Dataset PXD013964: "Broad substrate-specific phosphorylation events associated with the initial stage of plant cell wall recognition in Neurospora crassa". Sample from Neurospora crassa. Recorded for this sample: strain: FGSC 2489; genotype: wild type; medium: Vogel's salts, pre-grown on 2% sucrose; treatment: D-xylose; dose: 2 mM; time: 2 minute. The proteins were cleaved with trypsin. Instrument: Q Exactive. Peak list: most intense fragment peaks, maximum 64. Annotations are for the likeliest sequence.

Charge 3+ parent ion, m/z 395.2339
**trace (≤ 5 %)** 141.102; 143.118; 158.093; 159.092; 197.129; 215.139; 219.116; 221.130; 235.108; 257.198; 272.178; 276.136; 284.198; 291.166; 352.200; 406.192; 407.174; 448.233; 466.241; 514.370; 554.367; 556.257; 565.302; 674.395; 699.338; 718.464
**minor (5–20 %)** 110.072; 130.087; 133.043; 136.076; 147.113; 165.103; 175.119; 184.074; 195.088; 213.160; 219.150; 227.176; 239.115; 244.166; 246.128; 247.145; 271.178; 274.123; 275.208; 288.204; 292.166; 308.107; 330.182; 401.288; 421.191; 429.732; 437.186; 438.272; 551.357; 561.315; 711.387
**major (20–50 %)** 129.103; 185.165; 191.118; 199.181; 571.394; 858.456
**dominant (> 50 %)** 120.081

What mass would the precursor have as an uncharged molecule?
That works out to 1182.680 Da: (m/z − 1.00728) × 3.

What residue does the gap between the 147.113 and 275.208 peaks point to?
Spacing 128.095 -> lysine (K), residue mass 128.095.

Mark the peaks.
immonium F (120.08) | a2 (199.18) | y1-H2O (129.10) | y6 (858.46) | y5 (711.39) | y1 (147.11) | y2 (275.21) | internal FC[+57.0215]L (421.19) | b2 (227.18) | y1-NH3 (130.09) | y3 (438.27) | y4 (551.36) | immonium Y (136.08) | y6^2+ (429.73) | internal C[+57.0215]LY (437.19) | immonium C(cam) (133.04) | internal VFC[+57.0215] (407.17) | y2-H2O (257.20)

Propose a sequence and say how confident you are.
1. ILVFC[+57.0215]LYKK (high, 99%)

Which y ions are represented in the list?
y1, y2, y3, y4, y5 and y6.

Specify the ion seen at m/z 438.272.
The ion y3 accounts for m/z 438.272: the last 3 residues (YKK), charge 1+.